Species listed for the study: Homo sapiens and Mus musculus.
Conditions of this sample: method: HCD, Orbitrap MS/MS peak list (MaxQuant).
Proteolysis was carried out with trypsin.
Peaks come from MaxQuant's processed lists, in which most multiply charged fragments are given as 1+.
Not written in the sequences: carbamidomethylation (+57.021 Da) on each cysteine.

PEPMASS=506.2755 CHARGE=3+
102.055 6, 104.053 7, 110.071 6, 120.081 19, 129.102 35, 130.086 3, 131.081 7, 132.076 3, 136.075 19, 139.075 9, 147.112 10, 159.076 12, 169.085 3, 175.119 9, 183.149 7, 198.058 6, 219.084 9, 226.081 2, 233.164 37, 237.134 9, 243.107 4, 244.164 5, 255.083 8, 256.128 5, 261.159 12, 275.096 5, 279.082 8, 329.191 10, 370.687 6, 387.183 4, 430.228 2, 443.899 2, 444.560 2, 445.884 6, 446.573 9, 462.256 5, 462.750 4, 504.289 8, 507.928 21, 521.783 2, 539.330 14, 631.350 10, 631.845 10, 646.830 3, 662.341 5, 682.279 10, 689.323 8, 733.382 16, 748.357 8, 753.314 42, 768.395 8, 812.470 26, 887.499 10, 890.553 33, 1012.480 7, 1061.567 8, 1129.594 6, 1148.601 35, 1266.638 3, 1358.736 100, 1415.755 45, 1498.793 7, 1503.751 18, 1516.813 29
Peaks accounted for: 102.06 -> immonium E | 120.08 -> immonium F | 129.10 -> y1-H2O | 130.09 -> y1-NH3 | 131.08 -> a2 | 147.11 -> y1 | 159.08 -> b2 | 256.13 -> b3 | 430.23 -> y4 | 631.35 -> y12^2 | 748.36 -> y7 | 1061.57 -> y10 | 1148.60 -> y11 | 1358.74 -> y13 | 1415.76 -> y14 | 1516.81 -> p
Proposed peptides: {"TGPLSGKKFGNPGEK": 0.99}
Formula: C67H109N19O21
Error: +0.1 ppm
Explained intensity: 41%
Backbone bonds with an ion: 8 of 14
Measured neutral mass: 1515.805 Da